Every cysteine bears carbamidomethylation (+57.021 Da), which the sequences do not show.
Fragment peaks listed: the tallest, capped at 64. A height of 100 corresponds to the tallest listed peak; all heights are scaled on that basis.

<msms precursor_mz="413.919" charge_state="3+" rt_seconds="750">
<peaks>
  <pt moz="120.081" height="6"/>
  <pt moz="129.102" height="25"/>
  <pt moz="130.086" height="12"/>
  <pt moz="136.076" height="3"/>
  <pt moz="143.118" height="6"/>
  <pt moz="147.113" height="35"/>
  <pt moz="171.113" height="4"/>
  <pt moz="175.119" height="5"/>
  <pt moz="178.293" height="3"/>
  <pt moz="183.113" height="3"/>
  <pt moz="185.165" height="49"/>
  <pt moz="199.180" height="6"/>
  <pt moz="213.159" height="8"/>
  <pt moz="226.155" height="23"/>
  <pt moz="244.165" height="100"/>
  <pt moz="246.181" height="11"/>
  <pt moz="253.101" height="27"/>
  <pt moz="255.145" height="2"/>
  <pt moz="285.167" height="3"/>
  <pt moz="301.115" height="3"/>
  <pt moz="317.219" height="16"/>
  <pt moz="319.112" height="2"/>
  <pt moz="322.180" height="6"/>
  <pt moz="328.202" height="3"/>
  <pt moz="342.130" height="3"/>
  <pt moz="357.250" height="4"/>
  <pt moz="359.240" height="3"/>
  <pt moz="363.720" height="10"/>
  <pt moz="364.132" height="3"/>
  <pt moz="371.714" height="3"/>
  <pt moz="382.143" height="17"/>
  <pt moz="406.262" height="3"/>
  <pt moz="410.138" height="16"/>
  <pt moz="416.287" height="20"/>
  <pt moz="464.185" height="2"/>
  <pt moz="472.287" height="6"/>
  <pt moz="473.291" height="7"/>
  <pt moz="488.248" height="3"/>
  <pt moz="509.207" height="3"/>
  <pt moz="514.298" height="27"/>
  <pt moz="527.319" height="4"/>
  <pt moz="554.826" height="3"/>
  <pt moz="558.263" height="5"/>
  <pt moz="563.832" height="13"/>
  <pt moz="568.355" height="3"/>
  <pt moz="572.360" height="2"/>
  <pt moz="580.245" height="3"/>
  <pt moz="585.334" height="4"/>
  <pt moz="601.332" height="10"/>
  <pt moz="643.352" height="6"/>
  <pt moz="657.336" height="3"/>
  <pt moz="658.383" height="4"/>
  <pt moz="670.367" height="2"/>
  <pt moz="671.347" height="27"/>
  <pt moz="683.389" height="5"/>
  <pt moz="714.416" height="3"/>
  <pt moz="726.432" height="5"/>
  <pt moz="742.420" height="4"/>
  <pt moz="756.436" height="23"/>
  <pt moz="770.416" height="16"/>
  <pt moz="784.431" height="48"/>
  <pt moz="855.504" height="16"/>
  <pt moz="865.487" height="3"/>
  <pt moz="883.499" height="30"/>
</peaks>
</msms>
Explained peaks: 147.113 = y1 | 244.165 = y2 | 357.250 = y3 | 406.262 = y7++ | 514.298 = y9++ | 563.832 = y10++ | 213.159 = b2 | 585.334 = b5 | 770.416 = b7 | 883.499 = b8 | 129.102 = y1-H2O | 130.086 = y1-NH3 | 226.155 = y2-H2O | 554.826 = y10-H2O++ | 865.487 = b8-H2O | 185.165 = a2 | 742.420 = a7 | 855.504 = a8
Call: IVTDRNALIPK, near certain
PTMs: none
Cleavages seen: 8 of 10
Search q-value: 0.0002
Species: Mus musculus

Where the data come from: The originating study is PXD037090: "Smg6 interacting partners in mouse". The biological material was derived from Mus musculus. The protease used was trypsin. Data were collected with HCD fragmentation on LTQ Orbitrap Elite.